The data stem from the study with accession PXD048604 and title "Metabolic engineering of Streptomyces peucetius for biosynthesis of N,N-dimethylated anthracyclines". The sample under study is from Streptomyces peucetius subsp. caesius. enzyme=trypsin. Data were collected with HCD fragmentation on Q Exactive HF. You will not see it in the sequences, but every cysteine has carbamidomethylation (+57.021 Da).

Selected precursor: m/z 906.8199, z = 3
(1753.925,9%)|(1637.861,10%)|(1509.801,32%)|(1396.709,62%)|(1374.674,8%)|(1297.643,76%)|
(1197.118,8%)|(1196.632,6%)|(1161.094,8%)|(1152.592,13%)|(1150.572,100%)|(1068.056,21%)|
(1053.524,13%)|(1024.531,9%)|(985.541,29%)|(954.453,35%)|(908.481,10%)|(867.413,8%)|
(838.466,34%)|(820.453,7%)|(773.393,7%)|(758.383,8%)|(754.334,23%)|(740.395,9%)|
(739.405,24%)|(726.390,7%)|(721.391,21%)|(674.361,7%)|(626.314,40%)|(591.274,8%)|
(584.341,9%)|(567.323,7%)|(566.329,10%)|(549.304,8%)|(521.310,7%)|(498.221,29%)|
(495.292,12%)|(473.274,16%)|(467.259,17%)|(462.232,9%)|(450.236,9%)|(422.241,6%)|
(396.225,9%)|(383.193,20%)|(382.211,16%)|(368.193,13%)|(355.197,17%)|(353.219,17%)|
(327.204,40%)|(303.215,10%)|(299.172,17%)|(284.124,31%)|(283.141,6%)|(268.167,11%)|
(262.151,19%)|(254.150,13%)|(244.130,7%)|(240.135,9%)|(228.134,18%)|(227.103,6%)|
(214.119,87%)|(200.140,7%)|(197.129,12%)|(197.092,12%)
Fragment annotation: 262.151 -> y2 +SR; 462.232 -> y4 +AE; 591.274 -> y5 +E; 754.334 -> y6 +Y; 867.413 -> y7 +I; 954.453 -> y8 +S; 1053.524 -> y9 +V; 1150.572 -> y10 +P; 1297.643 -> y11 +F; 1396.709 -> y12 +V; 1509.801 -> y13 +I; 1068.056 -> y19^2; 1161.094 -> y21^2 +SV; 1196.632 -> y22^2 +A; 214.119 -> b2 +VN; 327.204 -> b3 +L; 584.341 -> b6 +ASV; 1152.592 -> y21-17^2; 197.092 -> b2-17; 467.259 -> b5-18; 566.329 -> b6-18; 197.129 -> internal-VP; 200.140 -> internal-NL-28; 228.134 -> internal-NL; 244.130 -> internal-DK; 268.167 -> internal-VPA; 284.124 -> internal-PAD; 299.172 -> internal-NLA; 355.197 -> internal-ASVP; 383.193 -> internal-VPAD; 498.221 -> internal-PADVD; 626.314 -> internal-PADVDK
Rank 1: VNLASVPADVDKIVFPVSIYEAESR, secure
Mods: none
Monoisotopic mass: 2717.4276 Da
Mass error: +3.8 ppm
Bonds covered: 15 of 24
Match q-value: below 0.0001
Observed mass: 2717.438 Da
Order not fixed by the main ion series: V1-N2, S5-V6, P7-K12, A22-E23, S24-R25